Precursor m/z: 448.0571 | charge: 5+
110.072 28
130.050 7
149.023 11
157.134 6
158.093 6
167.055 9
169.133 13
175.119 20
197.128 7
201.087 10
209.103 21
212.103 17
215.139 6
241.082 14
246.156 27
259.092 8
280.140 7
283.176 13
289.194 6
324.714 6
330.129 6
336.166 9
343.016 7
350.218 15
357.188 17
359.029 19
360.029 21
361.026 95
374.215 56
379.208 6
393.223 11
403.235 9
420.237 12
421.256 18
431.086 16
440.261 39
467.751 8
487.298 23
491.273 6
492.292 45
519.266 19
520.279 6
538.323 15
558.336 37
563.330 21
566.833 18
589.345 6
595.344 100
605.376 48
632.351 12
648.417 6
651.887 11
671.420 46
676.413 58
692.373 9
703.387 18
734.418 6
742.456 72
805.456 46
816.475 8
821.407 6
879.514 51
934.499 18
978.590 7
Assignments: 175.12: y1+; 246.16: y2+; 374.22: y3+; 487.30: y4+; 558.34: y5+; 671.42: y6+; 742.46: y7+; 879.51: y8+; 440.26: y8++; 978.59: y9+; 538.32: y10++; 566.83: y11++; 595.34: y12++; 651.89: y13++; 350.22: b3+; 421.26: b4+; 492.29: b5+; 605.38: b6+; 676.41: b7+; 805.46: b8+; 403.24: b8++; 934.50: b9+; 467.75: b9++; 158.09: y1-NH3+; 357.19: y3-NH3+; 648.42: a7+; 169.13: int(PV-CO); 197.13: int(PV); 201.09: int(AE); 209.10: int(HA); 212.10: int(GGP); 241.08: int(EE-H2O); 259.09: int(EE); 280.14: int(HAA); 330.13: int(AEE); 379.21: int(VHAA); 393.22: int(HAAL); 589.35: int(PVHALA); 110.07: Imm-H
Proposed peptide: LVHAALAEELGGPVHALAIQAR 99%
Mods: none
Molecular formula: C100H166N30O28
Taxon: Homo sapiens
Observed mass: 2235.249 Da
Residues the ladder does not order: L1-H3

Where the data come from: Derived from Homo sapiens. The proteins were cleaved with trypsin. Ions fragmented via HCD.